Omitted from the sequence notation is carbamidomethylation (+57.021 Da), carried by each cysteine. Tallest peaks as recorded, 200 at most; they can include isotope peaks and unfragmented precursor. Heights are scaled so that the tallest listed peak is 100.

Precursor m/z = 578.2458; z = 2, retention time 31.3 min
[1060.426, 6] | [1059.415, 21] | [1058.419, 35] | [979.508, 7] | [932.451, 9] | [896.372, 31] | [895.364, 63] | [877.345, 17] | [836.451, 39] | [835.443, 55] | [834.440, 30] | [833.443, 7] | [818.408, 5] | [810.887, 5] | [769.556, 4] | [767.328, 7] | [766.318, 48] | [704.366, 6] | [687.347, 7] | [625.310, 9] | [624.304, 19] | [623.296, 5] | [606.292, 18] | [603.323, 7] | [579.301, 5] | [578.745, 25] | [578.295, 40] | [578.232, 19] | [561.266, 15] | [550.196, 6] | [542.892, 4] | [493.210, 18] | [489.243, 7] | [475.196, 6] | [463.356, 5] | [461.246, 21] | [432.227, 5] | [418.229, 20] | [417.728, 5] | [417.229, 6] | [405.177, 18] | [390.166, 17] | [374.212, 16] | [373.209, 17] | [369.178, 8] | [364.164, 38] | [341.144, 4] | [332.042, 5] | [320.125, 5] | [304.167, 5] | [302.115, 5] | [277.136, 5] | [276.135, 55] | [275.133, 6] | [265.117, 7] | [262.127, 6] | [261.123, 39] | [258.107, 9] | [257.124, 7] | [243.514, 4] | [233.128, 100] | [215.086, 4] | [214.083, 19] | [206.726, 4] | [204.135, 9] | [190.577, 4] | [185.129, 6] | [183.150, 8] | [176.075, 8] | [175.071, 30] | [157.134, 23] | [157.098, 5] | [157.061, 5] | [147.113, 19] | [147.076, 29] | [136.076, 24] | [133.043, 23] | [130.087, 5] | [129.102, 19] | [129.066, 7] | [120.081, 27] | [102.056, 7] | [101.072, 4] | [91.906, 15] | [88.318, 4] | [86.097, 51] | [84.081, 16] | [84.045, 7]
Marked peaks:
147.11,y1
204.14,y2
364.16,y3
493.21,y4
606.29,y5
766.32,y6
895.36,y7
1058.42,y8
261.12,b2
390.17,b3
550.20,b4
129.10,y1-18
130.09,y1-17
475.20,y4-18
233.13,a2
84.05,imm. E-18
84.08,imm. K-17
86.10,imm. L/I
102.06,imm. E
133.04,imm. C(cam)
136.08,imm. Y
262.13,b2+i
767.33,y6+i
896.37,y7+i
1059.42,y8+i
1060.43,y8+2i
First choice: PYECIECGK
Estimated probability: 0.65
Competing matches: PYECLECGK - 0.30
These differ only by I and L, which have the same mass.
Precursor neutral mass: 1154.477 Da

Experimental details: Sample source (organism): Homo sapiens. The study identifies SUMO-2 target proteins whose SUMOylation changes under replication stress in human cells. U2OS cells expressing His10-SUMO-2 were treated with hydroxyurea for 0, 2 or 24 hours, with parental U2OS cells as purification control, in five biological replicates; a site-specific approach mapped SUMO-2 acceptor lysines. Recorded for this sample: strain: U2OS; extract: His10-SUMO-2 conjugate purification (denaturing). The protease used was trypsin. Peptide fragmentation: HCD.